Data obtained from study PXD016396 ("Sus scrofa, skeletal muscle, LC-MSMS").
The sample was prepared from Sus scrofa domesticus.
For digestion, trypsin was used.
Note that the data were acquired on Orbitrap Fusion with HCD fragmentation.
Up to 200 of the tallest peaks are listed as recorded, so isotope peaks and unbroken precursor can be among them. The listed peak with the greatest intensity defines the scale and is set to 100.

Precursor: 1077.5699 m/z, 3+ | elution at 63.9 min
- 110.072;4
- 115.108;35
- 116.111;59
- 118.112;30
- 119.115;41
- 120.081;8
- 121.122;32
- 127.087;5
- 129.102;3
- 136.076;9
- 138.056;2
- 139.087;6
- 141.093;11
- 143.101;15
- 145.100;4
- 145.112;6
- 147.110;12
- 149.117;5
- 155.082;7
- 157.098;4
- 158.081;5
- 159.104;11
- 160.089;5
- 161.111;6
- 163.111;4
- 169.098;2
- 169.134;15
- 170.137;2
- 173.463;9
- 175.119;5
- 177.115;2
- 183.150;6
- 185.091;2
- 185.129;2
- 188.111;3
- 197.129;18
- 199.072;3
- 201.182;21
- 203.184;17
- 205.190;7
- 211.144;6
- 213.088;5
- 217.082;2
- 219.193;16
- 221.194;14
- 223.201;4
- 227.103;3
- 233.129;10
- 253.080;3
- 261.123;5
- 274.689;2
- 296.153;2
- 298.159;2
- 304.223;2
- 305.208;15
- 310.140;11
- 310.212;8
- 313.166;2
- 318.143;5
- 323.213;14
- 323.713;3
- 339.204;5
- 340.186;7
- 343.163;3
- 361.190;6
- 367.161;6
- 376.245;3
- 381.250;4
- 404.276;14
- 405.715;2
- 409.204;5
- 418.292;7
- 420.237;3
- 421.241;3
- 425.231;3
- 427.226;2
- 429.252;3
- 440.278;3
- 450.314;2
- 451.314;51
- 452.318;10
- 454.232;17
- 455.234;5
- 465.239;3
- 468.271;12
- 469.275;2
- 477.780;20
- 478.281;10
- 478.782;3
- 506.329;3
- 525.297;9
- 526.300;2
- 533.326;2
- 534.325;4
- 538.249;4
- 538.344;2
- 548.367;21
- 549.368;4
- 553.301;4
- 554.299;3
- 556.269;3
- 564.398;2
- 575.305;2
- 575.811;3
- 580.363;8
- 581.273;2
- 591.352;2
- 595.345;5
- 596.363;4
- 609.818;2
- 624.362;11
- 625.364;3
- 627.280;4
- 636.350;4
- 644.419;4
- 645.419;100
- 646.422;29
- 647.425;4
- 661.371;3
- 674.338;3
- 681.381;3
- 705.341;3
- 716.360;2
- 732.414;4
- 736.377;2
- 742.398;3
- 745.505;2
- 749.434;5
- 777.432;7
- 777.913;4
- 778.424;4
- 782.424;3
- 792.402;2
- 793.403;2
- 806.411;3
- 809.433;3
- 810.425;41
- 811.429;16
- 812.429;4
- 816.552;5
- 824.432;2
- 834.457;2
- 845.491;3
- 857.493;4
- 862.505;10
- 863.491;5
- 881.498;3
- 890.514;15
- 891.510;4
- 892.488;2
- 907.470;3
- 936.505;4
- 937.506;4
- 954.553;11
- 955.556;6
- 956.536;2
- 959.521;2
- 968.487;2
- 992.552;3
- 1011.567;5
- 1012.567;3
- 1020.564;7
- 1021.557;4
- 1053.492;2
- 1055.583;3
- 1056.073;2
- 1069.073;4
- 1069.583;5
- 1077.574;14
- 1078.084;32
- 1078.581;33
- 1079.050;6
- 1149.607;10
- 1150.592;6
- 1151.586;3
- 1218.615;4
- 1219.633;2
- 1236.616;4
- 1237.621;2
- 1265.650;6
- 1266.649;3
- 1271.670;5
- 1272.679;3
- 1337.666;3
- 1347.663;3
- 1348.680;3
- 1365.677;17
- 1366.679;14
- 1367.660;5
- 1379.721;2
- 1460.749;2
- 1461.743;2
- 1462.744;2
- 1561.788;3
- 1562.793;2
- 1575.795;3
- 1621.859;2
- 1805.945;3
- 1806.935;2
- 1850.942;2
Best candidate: [iTRAQ8plex]-YGVGEPLESEPVLAVDPYGPPDPPK[iTRAQ8plex] (0.99)
Modified residues: an iTRAQ 8-plex tag on the N-terminus and an iTRAQ 8-plex tag on K25; Formula: C135[13C]14H228N32[15N]2O45; Calculated monoisotopic mass: 3229.7008 Da; Precursor mass error: -4.0 ppm; Backbone bonds with an ion: 18 of 24; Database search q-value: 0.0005; Stretches of unproven order: P11-V12, L13-D16, P17-Y18, P21-D22
Fragment matches: 451.31 is y1 | 548.37 is y2 | 274.69 is y2^2 | 645.42 is y3 | 323.21 is y3^2 | 857.49 is y5 | 429.25 is y5^2 | 954.55 is y6 | 477.78 is y6^2 | 1011.57 is y7 | 1271.67 is y9 | 636.35 is y9^2 | 468.27 is b1 | 525.30 is b2 | 624.36 is b3 | 681.38 is b4 | 810.43 is b5 | 907.47 is b6 | 1020.56 is b7 | 1149.61 is b8 | 1236.62 is b9 | 1365.68 is b10 | 1561.79 is b12 | 792.40 is b5-H2O | 1218.62 is b9-H2O | 1347.66 is b10-H2O | 440.28 is a1 | 596.36 is a3 | 782.42 is a5 | 1077.57 is precursor^3 | 127.09 is int GP-CO | 129.10 is int GV-CO | 155.08 is int GP | 157.10 is int GV | 169.13 is int PV-CO | 183.15 is int PL-CO | 185.09 is int DP-CO | 185.13 is int LA | 197.13 is int PV | 199.07 is int ES-H2O | 211.14 is int PL | 213.09 is int DP | 217.08 is int ES | 227.10 is int EP | 261.12 is int PY | 310.14 is int PPD | 310.21 is int PVL | 318.14 is int PYG | 340.19 is int EPL | 367.16 is int GPPD | 381.25 is int PVLA | 595.35 is int PVLAVD | 136.08 is Y immonium | 305.21 is intact tag | 115.11 is reporter | 116.11 is reporter | 118.11 is reporter | 119.12 is reporter | 121.12 is reporter | 170.14 is int PV-CO isotope | 323.71 is y3^2 isotope | 452.32 is y1 isotope | 469.28 is b1 isotope | 478.28 is y6^2 isotope | 478.78 is y6^2 2nd isotope | 526.30 is b2 isotope | 549.37 is y2 isotope | 625.36 is b3 isotope | 646.42 is y3 isotope | 647.43 is y3 2nd isotope | 811.43 is b5 isotope | 812.43 is b5 2nd isotope | 955.56 is y6 isotope | 1012.57 is y7 isotope | 1237.62 is b9 isotope | 1272.68 is y9 isotope | 1366.68 is b10 isotope | 1562.79 is b12 isotope